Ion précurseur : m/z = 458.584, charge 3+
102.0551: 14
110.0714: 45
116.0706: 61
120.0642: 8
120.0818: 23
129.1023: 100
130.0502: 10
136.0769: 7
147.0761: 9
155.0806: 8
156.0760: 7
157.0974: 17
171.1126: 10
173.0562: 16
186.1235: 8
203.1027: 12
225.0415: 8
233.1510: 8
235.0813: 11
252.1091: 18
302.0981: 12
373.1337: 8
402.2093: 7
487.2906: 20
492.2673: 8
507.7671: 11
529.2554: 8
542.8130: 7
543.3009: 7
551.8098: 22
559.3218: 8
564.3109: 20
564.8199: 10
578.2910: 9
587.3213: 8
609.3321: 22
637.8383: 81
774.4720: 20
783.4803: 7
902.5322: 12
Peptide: VGDEAQSKRGILT, very strong
Intensity explained: 54%
Bonds covered: 8 of 12
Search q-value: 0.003
Neutral mass: 1372.730 Da
Order taken from the database: S7-I11
Assignments: [(102.06, "y1-H2O"), (120.06, "y1"), (129.10, "a2"), (157.10, "b2"), (171.11, "int(GI)"), (173.06, "int(GD)"), (233.15, "y2"), (302.10, "int(GDE)"), (373.13, "int(GDEA)"), (487.29, "y9^2"), (542.81, "y10-H2O^2"), (543.30, "y10-NH3^2"), (551.81, "y10^2"), (609.33, "y11^2"), (637.84, "y12^2"), (774.47, "y7"), (902.53, "y8")]

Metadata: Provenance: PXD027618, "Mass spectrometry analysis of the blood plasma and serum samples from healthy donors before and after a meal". Species: Homo sapiens. Sample conditions: material: blood serum; clinical group: healthy; extract: endogenous peptides (below 10 kDa ultrafiltrate, C18 desalted). No digest: the peptides were measured without adding a protease. Analysis was carried out on Q Exactive HF.